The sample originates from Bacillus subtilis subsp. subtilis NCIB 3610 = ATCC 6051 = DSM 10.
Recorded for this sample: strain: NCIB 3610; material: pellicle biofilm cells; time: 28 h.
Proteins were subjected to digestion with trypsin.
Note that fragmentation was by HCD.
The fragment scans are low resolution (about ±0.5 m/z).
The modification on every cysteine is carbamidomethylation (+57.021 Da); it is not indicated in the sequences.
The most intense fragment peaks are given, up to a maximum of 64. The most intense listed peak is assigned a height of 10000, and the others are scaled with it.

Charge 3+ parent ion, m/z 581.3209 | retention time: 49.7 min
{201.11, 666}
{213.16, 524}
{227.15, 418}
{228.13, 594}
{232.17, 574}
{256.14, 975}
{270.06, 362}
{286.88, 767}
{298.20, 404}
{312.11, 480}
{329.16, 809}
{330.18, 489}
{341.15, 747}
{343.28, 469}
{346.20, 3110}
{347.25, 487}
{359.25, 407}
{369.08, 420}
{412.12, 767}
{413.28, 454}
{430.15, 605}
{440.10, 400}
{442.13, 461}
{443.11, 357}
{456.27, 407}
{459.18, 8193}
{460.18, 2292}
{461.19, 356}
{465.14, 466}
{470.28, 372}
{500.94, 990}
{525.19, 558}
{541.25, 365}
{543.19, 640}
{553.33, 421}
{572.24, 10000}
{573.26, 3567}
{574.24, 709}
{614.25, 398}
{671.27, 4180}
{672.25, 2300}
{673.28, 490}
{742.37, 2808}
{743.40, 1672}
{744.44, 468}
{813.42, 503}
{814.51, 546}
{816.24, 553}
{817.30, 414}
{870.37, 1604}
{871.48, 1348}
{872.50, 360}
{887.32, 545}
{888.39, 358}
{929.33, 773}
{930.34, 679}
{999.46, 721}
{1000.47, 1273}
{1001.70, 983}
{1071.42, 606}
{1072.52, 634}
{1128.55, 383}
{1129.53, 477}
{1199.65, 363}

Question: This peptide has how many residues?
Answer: 18 residues long.

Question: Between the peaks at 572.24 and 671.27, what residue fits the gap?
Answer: They sit 99.03 apart, and that matches valine (V) (residue mass 99.07).

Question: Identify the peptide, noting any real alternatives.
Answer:
#1 AIASSLAEEGAAVIINGR	very high

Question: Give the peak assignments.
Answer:
m/z 228.13: a3+
m/z 232.17: y2+
m/z 256.14: b3+
m/z 329.16: y3-NH3+
m/z 346.20: y3+
m/z 412.12: b5-H2O+
m/z 430.15: b5+
m/z 442.13: y4-NH3+
m/z 459.18: y4+
m/z 460.18: y4+ iso1
m/z 465.14: b10++
m/z 500.94: b11++
m/z 525.19: b6-H2O+
m/z 543.19: b6+
m/z 572.24: y5+
m/z 573.26: y5+ iso1
m/z 614.25: b7+
m/z 671.27: y6+
m/z 672.25: y6+ iso1
m/z 742.37: y7+
m/z 813.42: y8+
m/z 870.37: y9+
m/z 929.33: b10+
m/z 999.46: y10+
m/z 1000.47: b11+
m/z 1071.42: b12+
m/z 1128.55: y11+
m/z 1199.65: y12+

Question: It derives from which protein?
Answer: Uncharacterized oxidoreductase YvaG (yvaG, O32229), residues 22 to 39.

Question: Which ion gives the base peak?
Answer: mz=572.24; ion=y5+; description=the last 5 residues (IINGR), charge 1+